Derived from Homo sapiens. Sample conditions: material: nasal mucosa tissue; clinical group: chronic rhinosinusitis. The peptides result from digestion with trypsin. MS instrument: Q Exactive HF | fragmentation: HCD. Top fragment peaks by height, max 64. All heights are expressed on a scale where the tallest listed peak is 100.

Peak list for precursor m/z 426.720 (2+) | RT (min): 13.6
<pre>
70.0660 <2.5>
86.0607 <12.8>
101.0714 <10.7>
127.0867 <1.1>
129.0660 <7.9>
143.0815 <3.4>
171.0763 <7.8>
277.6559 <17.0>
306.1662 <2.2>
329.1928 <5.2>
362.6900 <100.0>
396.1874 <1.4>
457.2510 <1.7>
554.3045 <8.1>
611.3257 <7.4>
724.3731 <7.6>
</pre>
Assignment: GPPGSQGPR
Posterior probability: 0.60
Alternative assignments: other - 0.40
Fragment annotation:
ion	m/z
imm(Q)	101.0714
y(3)+	329.1928
imm(P)	70.0660
y(4)+	457.2510
b(5)+	396.1874
a(2)+	127.0867